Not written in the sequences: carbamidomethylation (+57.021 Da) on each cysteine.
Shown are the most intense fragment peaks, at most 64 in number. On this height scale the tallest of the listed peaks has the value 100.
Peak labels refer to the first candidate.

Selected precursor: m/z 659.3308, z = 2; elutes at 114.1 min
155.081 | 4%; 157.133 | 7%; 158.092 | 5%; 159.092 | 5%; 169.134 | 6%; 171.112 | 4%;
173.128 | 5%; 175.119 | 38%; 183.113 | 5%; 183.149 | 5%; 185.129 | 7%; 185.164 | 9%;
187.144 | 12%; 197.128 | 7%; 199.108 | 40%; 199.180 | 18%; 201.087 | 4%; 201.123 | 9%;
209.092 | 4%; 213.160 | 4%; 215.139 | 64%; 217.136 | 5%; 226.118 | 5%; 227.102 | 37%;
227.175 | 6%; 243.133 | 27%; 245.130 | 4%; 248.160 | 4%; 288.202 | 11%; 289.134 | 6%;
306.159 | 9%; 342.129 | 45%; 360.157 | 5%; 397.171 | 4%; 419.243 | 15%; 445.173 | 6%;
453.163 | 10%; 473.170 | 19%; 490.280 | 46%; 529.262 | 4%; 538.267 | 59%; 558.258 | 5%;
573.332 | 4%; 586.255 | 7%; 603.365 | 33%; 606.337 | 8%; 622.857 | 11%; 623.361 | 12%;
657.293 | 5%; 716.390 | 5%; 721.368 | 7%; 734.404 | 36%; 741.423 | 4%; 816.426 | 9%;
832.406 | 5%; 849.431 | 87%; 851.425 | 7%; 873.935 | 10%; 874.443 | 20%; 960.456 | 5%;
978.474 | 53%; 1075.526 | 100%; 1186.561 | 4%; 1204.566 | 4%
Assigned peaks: 157.133 [internal IA-CO]; 158.092 [y1-NH3]; 175.119 [y1]; 185.129 [internal IA]; 199.108 [internal EP-CO]; 209.092 [internal EP-H2O]; 215.139 [a2]; 217.136 [internal MI-CO]; 227.102 [internal EP]; 243.133 [b2]; 245.130 [internal MI]; 289.134 [y2-NH3]; 306.159 [y2]; 342.129 [internal PED]; 360.157 [internal DMI]; 419.243 [y3]; 473.170 [internal PEDM]; 490.280 [y4]; 529.262 [y9-H2O^2+]; 538.267 [y9^2+]; 586.255 [internal PEDMI]; 603.365 [y5]; 657.293 [internal PEDMIA]; 734.404 [y6]; 832.406 [y7-NH3]; 849.431 [y7]; 960.456 [y8-H2O]; 978.474 [y8]; 1075.526 [y9]; 1186.561 [y10-H2O]; 1204.566 [y10]
Candidate sequences:
  IEPEDMIALMR, probability 0.99
Calculated monoisotopic mass: 1316.6468 Da; Mass error: +0.2 ppm; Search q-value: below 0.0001; Residues whose order the peaks leave open: none

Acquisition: Species in the dataset: Alteromonas macleodii and Ruegeria pomeroyi DSS-3. Protein extracts, tryptic digest; trap and C18 Reprosil-Gold nanoLC column, 190 min formic acid/acetonitrile gradient; Orbitrap Fusion, orbitrap MS1 at 240000 resolution, data-dependent ion-trap MS/MS, label-free. Conditions of this sample: strain: DSS-3; material: cells; medium: glucose + acetate. The digest was prepared with trypsin. Instrument used: Orbitrap Fusion.